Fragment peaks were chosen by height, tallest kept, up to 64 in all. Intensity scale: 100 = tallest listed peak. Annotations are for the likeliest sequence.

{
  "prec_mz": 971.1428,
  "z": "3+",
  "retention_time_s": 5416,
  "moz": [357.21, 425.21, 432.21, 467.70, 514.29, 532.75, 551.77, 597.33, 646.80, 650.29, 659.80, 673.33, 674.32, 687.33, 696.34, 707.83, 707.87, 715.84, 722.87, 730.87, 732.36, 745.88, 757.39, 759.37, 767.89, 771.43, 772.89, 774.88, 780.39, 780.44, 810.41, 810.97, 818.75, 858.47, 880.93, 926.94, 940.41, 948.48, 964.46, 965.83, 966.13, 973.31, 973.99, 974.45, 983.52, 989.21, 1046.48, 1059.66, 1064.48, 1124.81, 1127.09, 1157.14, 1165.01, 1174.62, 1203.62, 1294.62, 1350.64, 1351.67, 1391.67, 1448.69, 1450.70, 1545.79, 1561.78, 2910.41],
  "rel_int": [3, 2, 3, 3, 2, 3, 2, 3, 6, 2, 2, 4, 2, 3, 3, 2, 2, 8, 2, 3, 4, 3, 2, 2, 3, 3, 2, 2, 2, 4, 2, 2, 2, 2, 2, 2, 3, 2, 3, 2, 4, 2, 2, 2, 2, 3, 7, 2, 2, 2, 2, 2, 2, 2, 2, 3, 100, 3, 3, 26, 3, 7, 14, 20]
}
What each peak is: y(12) 1350.64, y(13)++ +L 732.36, y(15)++ +VG 810.41, b(4) 432.21, b(10) 1064.48, b(10)++ 532.75, b(12)++ +LD 646.80, b(13) +V 1391.67, b(13)++ 696.34, b(14) +G 1448.69, b(15) +L 1561.78, y(3)-H2O 357.21, b(9)-NH3++ 467.70, b(10)-H2O 1046.48, b(13)-H2O++ 687.33, b(14)-H2O++ 715.84, b(15)-NH3++ 772.89, b(19)-NH3++ 973.99
Best match: SDKTDATMTILDVGLPTGFEVEESDLK (confidence 0.60)
Precursor neutral mass: 2910.407 Da

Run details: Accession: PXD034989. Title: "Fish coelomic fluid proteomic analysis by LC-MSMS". Digested with trypsin. The data come from timsTOF Pro.